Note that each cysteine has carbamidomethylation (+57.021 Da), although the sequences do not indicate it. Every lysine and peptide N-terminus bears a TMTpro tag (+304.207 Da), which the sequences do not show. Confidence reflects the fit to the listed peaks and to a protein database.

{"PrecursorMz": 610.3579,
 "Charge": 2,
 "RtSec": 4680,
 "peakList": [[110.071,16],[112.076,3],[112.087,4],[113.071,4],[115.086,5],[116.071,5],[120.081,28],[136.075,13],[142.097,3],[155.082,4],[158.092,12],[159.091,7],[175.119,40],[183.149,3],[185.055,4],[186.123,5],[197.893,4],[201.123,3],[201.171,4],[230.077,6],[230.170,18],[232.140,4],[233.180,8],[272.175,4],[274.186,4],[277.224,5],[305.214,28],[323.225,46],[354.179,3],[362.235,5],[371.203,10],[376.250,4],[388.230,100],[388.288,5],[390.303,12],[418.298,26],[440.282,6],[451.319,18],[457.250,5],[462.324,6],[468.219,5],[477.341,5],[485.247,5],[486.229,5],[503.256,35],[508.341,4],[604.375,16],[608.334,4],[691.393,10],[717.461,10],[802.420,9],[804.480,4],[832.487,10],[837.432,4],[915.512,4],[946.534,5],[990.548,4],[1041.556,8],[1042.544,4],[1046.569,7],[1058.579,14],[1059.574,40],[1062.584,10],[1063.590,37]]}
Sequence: IWLDNVR
ID confidence: almost certain
Competing matches: none
Modified residues: only the fixed ones
Share of listed intensity explained: 46%
Order taken from the database: none
Fragment assignments: 112.087: Imm-R-NH3 | 158.092: y1-NH3 | 159.091: Imm-W | 175.119: y1 | 230.077: internal DN | 274.186: y2 | 305.214: whole tag | 371.203: y3-NH3 | 388.230: y3 | 390.303: a1 | 418.298: b1 | 485.247: y4-H2O | 486.229: y4-NH3 | 503.256: y4 | 604.375: b2 | 717.461: b3 | 802.420: y6 | 832.487: b4 | 946.534: b5

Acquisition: Origin (species): Homo sapiens. Cleavage enzyme: trypsin. Spectra were recorded on Orbitrap Exploris 480 using HCD fragmentation.